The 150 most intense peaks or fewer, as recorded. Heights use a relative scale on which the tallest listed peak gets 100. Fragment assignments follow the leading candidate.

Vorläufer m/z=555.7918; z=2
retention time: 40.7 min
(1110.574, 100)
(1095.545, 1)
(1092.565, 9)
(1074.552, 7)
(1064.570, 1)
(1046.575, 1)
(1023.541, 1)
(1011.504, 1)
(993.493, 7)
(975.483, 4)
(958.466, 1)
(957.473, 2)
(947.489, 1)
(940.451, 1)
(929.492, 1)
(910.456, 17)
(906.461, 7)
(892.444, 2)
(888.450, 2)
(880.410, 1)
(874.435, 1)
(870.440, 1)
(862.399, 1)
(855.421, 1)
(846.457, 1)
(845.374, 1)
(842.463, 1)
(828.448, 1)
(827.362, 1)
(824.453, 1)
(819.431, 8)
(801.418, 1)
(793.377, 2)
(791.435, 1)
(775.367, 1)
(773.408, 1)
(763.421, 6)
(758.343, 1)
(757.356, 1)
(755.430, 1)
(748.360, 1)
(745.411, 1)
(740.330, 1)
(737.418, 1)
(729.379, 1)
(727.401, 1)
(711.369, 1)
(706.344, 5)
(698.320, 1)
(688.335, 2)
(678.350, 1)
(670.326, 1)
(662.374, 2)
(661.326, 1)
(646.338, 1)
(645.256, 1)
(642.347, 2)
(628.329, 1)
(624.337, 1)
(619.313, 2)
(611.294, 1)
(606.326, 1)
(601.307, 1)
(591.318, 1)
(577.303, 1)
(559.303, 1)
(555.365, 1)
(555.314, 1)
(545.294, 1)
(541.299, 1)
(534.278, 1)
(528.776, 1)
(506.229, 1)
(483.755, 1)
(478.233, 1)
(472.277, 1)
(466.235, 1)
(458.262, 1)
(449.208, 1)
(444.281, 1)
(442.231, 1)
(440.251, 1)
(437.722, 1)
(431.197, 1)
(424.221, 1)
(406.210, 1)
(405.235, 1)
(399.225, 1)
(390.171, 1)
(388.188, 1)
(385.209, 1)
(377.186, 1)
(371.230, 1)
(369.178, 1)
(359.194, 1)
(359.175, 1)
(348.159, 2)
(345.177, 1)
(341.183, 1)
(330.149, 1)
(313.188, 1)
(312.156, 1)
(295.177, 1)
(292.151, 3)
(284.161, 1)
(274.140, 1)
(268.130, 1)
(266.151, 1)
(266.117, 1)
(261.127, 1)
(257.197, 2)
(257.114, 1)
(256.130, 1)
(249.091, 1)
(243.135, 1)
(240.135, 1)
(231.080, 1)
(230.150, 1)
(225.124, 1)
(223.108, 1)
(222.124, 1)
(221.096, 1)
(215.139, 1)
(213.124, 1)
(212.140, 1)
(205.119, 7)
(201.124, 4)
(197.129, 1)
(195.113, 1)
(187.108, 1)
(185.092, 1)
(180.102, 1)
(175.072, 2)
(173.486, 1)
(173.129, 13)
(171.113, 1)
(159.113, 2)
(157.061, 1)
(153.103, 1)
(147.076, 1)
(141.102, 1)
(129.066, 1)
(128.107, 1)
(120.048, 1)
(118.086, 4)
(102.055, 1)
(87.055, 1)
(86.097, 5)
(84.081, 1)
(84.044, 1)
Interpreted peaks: 118.09 [y1 +V], 205.12 [y2 +S], 292.15 [y3 +S], 405.24 [y4 +I], 534.28 [y5 +E], 662.37 [y6 +K], 763.42 [y7 +T], 910.46 [y8 +M(+15.99)], 1023.54 [y9 +L], 201.12 [b2 +SL], 348.16 [b3 +M(+15.99)], 449.21 [b4 +T], 577.30 [b5 +K], 706.34 [b6 +E], 819.43 [b7 +I], 906.46 [b8 +S], 993.49 [b9 +S], 187.11 [y2-H2O], 274.14 [y3-H2O], 745.41 [y7-H2O], 846.46 [y8-CH4SO], 892.44 [y8-H2O], 284.16 [b3-CH4SO], 330.15 [b3-H2O], 385.21 [b4-CH4SO], 431.20 [b4-H2O], 642.35 [b6-CH4SO], 688.34 [b6-H2O], 755.43 [b7-CH4SO], 801.42 [b7-H2O], 842.46 [b8-CH4SO], 888.45 [b8-H2O], 929.49 [b9-CH4SO], 975.48 [b9-H2O], 173.13 [a2], 678.35 [a6], 791.44 [a7], 1110.57 [p], 147.08 [internal-SS-CO], 157.06 [internal-SS-H2O], 175.07 [internal-SS], 212.14 [internal-TK-H2O], 215.14 [internal-EI-CO], 221.10 [internal-M(+15.99)T-CO], 225.12 [internal-EI-H2O], 230.15 [internal-TK], 231.08 [internal-M(+15.99)T-H2O], 243.14 [internal-EI], 249.09 [internal-M(+15.99)T], 261.13 [internal-LM(+15.99)], 341.18 [internal-TKE-H2O], 359.18 [internal-M(+15.99)TK-H2O], 359.19 [internal-TKE], 371.23 [internal-KEI], 377.19 [internal-M(+15.99)TK], 458.26 [internal-KEIS], 472.28 [internal-TKEI], 506.23 [internal-M(+15.99)TKE], 84.04 [Imm-E-H2O], 84.08 [Imm-K-NH3], 86.10 [Imm-L/I], 102.06 [Imm-E]
Peptide call: SLM(+15.99)TKEISSV (0.99)
Mods: oxidation on M3
Chemical formula: C46H83N11O18S
Theoretical neutral mass: 1109.5638 Da
Share of listed intensity explained: 81%
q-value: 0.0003
Protein: DNA-dependent protein kinase catalytic subunit (PRKDC, P78527)
Protein positions: 3481-3490
Taxon: Homo sapiens

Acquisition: Origin (species): Homo sapiens. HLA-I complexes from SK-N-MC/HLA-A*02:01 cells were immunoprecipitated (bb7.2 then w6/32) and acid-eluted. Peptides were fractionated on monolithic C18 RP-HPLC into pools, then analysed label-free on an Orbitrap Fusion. Sample details: run type: fraction series; strain: SK-N-MC expressing HLA-A*02:01; material: cells; health: Ewing sarcoma; treatment: untreated; extract: HLA class I peptides (bb7.2 immunoprecipitation); fraction: 1. The peptides went into the measurement without being digested by a protease. The instrument was Orbitrap Fusion.